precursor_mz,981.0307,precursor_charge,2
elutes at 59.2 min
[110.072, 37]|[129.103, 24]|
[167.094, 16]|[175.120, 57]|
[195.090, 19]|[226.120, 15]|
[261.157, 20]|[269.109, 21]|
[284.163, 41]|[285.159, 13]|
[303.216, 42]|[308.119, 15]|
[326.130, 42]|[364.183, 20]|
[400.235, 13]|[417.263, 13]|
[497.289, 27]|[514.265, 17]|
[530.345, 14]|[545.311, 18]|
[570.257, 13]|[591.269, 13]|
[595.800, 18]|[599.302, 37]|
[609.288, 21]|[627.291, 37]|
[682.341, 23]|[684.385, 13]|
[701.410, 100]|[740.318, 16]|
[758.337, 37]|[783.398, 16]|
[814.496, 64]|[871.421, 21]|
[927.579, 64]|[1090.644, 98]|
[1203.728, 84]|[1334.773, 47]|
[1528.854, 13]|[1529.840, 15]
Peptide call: STLMGHMLYLLGNINKR - confident
Calculated mass: 1960.0387 Da | Error: +4.2 ppm | Intensity explained: 78% | Observed mass: 1960.047 Da | Stretches of unproven order: S1-M4, G5-H6, G12-N13
Assignments:
* 701.410 = y6
* 1090.644 = y9
* 1203.728 = y10
* 814.496 = y7
* 927.579 = y8
* 175.120 = y1
* 1334.773 = y11
* 303.216 = y2
* 326.130 = int. MGH
* 284.163 = b3-H2O
* 110.072 = Imm-H
* 627.291 = b6
* 758.337 = b7
* 599.302 = a6
* 871.421 = b8
* 609.288 = b6-H2O
* 269.109 = int. HM
* 195.090 = int. GH
* 167.094 = int. GH-CO
* 530.345 = y4
* 285.159 = int. LGN
* 417.263 = y3
* 1528.854 = y13
* 684.385 = y6-NH3
* 400.235 = y3-NH3

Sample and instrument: This one is from Homo sapiens. Digestion: trypsin. Fragmented using HCD.